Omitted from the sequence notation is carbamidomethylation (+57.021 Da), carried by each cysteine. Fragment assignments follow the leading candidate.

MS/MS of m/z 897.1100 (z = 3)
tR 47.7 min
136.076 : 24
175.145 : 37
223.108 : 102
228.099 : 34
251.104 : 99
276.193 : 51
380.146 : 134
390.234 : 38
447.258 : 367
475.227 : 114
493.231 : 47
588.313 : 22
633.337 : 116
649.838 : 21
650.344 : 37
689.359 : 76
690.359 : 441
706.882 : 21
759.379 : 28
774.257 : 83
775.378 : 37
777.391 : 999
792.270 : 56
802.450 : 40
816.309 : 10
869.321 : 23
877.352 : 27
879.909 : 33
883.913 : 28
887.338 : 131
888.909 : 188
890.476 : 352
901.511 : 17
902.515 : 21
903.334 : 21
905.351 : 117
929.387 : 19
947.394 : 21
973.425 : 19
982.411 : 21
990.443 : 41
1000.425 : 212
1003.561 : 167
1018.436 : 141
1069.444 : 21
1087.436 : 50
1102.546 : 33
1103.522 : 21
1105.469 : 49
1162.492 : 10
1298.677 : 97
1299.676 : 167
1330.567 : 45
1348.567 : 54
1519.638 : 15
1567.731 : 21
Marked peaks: 475.23 y4; 588.31 y5 +I; 689.36 y6 +T; 802.45 y7 +I; 901.51 y8 +V; 1298.68 y12; 649.84 y12++; 136.08 immonium Y
Top candidate: [+42.0106]-AAASSSPERSYELPDGQVITIGNER (0.90)
Modified residues: acetylation on the N-terminus
Molecular formula: C113H181N33O43
Theoretical neutral mass: 2688.2991 Da
Mass error: +3.4 ppm
Bond coverage: 6 of 24
Protein match: Beta-actin-like protein 2 (ACTBL2, Q562R1)
Protein positions: 231-255
Protein's organism: Homo sapiens
Neutral mass: 2688.308 Da
Residues whose order the peaks leave open: A1-L13, P14-Q17, G22-R25

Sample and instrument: Biological source: Homo sapiens. Digested with trypsin. Precursors were fragmented using HCD.